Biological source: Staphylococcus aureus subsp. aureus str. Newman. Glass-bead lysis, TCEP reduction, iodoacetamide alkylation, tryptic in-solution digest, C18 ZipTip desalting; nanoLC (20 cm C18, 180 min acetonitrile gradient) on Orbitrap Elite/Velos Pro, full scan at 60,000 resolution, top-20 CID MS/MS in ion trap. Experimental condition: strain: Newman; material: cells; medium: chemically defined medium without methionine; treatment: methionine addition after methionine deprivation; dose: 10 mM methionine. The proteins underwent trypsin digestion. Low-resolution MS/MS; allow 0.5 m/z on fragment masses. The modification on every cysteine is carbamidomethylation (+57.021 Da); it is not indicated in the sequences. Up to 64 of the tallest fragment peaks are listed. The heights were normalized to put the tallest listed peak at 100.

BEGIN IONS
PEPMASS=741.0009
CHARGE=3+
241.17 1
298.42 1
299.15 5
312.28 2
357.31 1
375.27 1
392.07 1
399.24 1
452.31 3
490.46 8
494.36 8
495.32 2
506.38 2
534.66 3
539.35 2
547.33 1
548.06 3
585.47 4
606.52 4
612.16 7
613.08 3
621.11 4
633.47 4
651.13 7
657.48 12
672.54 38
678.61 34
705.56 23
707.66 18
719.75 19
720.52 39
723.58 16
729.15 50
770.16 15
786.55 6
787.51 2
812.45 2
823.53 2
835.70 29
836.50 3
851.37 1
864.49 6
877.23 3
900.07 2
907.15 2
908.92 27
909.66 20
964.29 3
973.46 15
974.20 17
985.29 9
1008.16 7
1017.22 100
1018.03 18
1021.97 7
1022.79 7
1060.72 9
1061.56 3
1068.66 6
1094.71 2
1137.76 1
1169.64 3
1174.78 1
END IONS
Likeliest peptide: TSSEM[Oxidation]MEWEDGK[Label:13C(6)15N(2)]EYPVIR[Label:13C(6)15N(4)], fairly high, 85%; or TSSEMM[Oxidation]EWEDGK[Label:13C(6)15N(2)]EYPVIR[Label:13C(6)15N(4)], very low, 10%
The peaks do not settle the modification site.
PTMs: oxidation on M5, a heavy SILAC label on K12 and a heavy SILAC label on R18; Explained intensity: 55%; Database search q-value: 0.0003; From protein: Large ribosomal subunit protein bL31B (rpmE2, A6QIW4); Neutral mass: 2219.981 Da
Peak labels under the best match: y16++ 1017.22, y16-H2O+++ 672.54, y16+++ 678.61, y13++ 835.70, y14++ 908.92, y11++ 705.56, y17+++ 707.66, y12++ 770.16, y15++ 973.46, y5+ 657.48, y17++ 1060.72, y8++ 490.46, y4+ 494.36, y6+ 786.55, b14++ 864.49, y14+++ 606.52, y9++ 548.06, b7+ 812.45, y6+ isotope 787.51, y4+ isotope 495.32